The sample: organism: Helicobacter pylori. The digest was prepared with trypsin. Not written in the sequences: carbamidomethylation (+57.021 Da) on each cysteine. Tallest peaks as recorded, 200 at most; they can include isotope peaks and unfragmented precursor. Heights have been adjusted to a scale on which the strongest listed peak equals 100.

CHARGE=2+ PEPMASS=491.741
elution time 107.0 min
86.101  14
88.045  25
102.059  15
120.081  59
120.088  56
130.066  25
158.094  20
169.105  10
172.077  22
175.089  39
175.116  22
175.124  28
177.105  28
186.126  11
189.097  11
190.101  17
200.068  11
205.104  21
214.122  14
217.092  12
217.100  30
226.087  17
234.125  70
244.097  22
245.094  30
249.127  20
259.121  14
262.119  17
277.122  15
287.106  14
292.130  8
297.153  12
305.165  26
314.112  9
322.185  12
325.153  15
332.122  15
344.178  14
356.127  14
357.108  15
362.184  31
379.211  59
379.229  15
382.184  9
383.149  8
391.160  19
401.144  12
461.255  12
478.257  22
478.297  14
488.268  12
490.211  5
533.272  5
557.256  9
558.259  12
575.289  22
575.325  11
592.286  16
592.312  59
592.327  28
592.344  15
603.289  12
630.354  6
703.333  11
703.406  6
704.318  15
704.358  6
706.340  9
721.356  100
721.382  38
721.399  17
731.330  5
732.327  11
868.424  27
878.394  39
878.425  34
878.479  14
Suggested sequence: NFENVGFR [secure]
Mods: none | Intensity explained: 35% | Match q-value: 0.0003 | Observed mass: 981.467 Da | Order taken from the database: N4-V5
Fragment annotation: 120.081 is immonium F, 158.094 is y1-NH3, 175.116 is y1, 234.125 is a2, 245.094 is b2-NH3, 262.119 is b2, 305.165 is y2-NH3, 322.185 is y2, 362.184 is y3-NH3, 379.211 is y3, 391.160 is b3, 461.255 is y4-NH3, 575.289 is y5-NH3, 592.327 is y5, 721.356 is y6, 868.424 is y7